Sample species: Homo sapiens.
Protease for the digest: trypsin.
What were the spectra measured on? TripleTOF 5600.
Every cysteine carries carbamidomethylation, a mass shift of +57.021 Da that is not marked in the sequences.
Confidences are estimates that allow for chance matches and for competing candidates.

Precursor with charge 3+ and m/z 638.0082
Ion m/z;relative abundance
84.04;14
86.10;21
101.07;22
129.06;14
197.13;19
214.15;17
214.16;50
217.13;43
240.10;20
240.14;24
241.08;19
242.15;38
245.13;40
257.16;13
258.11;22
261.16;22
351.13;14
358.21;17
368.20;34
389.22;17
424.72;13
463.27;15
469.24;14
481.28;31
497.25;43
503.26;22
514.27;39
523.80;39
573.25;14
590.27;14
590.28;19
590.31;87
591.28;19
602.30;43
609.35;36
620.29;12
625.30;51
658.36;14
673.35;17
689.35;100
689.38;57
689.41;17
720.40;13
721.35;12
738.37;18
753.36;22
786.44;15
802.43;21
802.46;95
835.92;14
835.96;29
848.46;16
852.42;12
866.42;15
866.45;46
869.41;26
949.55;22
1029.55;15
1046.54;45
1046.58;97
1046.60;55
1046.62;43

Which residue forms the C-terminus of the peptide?
Lysine (K)

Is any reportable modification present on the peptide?
Nope.

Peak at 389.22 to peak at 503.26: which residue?
Difference 114.04, in line with asparagine (N) (residue mass 114.04).

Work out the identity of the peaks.
mz,ion
261.16,y2
389.22,y3
503.26,y4
590.28,y5
689.35,y6
802.43,y7
1046.58,y9
835.92,y15(2+)
242.15,b2
481.28,b5
738.37,b7
866.45,b8
1029.55,y9-NH3
463.27,b5-H2O
721.35,b7-NH3
214.16,a2
358.21,int. PFI
658.36,int. PFIVSN
84.04,imm(E-H2O)
86.10,imm(L/I)

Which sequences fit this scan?
QIPAAQEQPFIVSNQNK - 99%

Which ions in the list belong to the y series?
y2, y3, y4, y5, y6, y7, y9 and y15.

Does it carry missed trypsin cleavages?
None present.